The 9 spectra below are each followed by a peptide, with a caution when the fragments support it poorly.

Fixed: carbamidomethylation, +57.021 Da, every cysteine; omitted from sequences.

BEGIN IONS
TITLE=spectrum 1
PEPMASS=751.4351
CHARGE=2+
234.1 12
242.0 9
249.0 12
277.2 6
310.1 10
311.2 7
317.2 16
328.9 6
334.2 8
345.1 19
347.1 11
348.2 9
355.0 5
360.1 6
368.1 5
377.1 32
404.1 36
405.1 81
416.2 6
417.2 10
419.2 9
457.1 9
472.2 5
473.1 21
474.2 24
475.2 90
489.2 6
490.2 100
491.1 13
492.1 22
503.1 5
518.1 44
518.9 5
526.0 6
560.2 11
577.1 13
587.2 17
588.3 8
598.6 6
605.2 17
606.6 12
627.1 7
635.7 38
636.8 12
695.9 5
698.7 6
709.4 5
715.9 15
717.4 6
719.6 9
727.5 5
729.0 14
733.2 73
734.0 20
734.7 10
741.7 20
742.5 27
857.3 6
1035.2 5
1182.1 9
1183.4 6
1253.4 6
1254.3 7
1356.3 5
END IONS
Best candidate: FVIGNLPELTALSK (0.35) / LQQSRRQILTMK (0.15)
The evidence is split between these peptides.
Labelled peaks, assuming the first: 234.1 [y2]; 347.1 [y3]; 360.1 [b3]; 417.2 [b4]; 503.1 [a5]; 742.5 [precursor-18^2]

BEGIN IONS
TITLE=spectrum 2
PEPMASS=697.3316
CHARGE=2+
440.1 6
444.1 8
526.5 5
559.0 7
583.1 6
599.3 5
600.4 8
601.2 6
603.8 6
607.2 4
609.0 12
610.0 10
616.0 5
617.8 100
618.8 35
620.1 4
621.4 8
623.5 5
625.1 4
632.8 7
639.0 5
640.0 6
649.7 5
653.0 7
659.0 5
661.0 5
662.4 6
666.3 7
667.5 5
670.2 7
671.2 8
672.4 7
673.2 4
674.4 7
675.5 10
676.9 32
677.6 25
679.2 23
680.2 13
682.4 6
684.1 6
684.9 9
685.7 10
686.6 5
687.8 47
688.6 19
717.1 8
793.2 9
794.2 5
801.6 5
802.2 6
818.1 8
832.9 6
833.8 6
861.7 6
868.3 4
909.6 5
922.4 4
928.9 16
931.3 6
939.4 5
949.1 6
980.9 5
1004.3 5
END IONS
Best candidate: no reliable match

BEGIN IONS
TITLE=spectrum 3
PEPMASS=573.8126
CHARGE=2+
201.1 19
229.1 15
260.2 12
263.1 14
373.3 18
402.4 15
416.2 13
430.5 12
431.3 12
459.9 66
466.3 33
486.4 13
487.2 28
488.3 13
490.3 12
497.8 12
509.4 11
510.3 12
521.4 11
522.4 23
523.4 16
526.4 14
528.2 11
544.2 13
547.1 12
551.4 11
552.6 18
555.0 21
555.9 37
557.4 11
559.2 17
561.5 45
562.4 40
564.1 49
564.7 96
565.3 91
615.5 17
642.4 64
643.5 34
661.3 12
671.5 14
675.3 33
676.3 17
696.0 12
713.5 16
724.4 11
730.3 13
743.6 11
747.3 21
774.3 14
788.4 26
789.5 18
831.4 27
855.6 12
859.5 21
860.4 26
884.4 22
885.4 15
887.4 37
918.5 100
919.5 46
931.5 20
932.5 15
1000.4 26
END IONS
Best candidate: DLSCNALLLK (0.99)
Mods: only the fixed ones | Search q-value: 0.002
Labelled peaks: 260.2 [y2]; 373.3 [y3]; 486.4 [y4]; 557.4 [y5]; 671.5 [y6]; 831.4 [y7]; 416.2 [y7^2]; 918.5 [y8]; 459.9 [y8^2]; 229.1 [b2]; 661.3 [b6]; 774.3 [b7]; 887.4 [b8]; 1000.4 [b9]; 201.1 [a2]; 564.7 [precursor-18^2]; 919.5 [y8 iso1]

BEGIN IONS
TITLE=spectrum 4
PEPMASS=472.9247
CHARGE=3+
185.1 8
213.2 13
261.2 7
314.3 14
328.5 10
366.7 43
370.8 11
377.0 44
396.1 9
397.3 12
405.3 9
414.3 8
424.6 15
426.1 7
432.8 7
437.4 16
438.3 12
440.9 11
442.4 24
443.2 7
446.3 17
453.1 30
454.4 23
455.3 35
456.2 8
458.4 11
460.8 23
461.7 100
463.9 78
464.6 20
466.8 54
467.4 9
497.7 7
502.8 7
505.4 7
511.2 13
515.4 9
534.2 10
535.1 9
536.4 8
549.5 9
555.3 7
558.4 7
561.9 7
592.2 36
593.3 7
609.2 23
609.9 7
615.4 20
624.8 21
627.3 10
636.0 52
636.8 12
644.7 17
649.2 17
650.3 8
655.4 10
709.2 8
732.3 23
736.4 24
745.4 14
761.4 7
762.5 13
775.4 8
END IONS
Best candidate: RKQELLDHYSK (0.95)
Mods: none | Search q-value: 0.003
Labelled peaks: 397.3 [y3]; 534.2 [y4]; 649.2 [y5]; 762.5 [y6]; 502.8 [y8^2]; 655.4 [b5]; 328.5 [b5^2]; 442.4 [b7^2]; 511.2 [b8^2]; 592.2 [b9^2]; 636.0 [b10^2]; 650.3 [y5 iso1]

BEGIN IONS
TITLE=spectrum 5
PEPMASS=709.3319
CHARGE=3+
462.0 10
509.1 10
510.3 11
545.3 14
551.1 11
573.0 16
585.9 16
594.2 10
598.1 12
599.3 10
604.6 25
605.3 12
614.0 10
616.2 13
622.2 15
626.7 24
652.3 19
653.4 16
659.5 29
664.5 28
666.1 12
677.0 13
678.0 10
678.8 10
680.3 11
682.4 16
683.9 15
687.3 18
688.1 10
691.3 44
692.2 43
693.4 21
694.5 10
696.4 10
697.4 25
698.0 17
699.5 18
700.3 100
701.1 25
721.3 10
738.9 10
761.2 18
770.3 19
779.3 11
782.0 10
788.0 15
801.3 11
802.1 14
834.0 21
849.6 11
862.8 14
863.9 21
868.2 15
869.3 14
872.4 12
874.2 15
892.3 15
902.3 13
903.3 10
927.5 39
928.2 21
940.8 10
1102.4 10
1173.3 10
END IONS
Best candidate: not identified

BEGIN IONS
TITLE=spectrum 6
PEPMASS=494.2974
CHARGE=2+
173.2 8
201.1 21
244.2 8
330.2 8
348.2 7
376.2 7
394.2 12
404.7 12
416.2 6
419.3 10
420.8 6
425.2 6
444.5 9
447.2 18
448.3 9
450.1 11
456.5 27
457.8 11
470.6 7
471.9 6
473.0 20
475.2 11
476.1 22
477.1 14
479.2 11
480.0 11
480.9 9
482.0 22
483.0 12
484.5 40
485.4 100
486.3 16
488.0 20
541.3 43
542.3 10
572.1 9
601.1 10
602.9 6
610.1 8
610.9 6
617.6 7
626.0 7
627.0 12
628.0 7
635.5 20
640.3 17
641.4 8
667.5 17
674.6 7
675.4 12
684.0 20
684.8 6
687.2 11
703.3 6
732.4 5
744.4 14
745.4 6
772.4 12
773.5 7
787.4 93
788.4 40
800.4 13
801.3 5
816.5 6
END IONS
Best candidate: VTFVPSIPK (0.80)
Labelled peaks: 244.2 [y2]; 541.3 [y5]; 640.3 [y6]; 787.4 [y7]; 394.2 [y7^2]; 201.1 [b2]; 348.2 [b3]; 447.2 [b4]; 744.4 [b7]; 330.2 [b3-18]; 173.2 [a2]; 485.4 [precursor-18^2]; 542.3 [y5 iso1]; 641.4 [y6 iso1]; 745.4 [b7 iso1]; 788.4 [y7 iso1]

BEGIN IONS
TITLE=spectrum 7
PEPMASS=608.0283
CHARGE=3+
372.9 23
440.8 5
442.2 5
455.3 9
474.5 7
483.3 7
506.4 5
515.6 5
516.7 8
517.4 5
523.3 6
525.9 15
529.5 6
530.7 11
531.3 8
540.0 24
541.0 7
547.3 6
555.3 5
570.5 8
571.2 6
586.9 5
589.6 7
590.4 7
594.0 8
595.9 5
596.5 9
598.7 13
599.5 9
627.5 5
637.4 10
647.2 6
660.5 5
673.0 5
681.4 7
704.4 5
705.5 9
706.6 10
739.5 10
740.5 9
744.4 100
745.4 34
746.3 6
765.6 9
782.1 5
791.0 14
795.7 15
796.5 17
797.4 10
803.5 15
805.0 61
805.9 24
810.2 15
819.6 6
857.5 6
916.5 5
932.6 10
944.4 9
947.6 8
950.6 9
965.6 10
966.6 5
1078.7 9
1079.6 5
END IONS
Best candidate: LKPLAIELSLPQSLDGK (0.90)
Mods: none
Labelled peaks: 744.4 [y7]; 372.9 [y7^2]; 857.5 [y8]; 944.4 [y9]; 529.5 [y10^2]; 594.0 [y11^2]; 791.0 [y15^2]; 523.3 [b5]; 765.6 [b7]; 965.6 [b9]; 483.3 [b9^2]; 1078.7 [b10]; 540.0 [b10^2]; 810.2 [b15^2]; 506.4 [b5-17]; 947.6 [b9-18]; 745.4 [y7 iso1]; 966.6 [b9 iso1]; 1079.6 [b10 iso1]

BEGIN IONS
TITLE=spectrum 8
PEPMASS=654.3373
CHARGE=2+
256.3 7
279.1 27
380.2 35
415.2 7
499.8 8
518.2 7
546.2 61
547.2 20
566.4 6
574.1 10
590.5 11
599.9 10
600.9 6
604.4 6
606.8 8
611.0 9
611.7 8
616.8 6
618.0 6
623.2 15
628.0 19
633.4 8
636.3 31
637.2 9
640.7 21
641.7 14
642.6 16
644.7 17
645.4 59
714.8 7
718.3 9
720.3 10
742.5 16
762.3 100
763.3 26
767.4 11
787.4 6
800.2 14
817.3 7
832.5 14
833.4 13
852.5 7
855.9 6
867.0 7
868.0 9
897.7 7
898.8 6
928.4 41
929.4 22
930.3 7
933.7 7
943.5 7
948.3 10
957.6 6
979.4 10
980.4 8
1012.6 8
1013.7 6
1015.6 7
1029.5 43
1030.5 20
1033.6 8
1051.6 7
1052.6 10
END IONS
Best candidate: not identified

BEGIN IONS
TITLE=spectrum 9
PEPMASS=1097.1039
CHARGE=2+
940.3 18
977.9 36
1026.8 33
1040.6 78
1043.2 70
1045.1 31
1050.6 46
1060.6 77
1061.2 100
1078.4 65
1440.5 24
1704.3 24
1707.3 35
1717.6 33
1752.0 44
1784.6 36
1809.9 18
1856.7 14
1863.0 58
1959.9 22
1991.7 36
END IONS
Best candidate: unassigned

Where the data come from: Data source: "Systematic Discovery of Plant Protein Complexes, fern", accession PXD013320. Organism: Ceratopteris richardii. enzyme=trypsin. Data acquired on Orbitrap Fusion. Expect fragment mass errors of up to 0.5 m/z.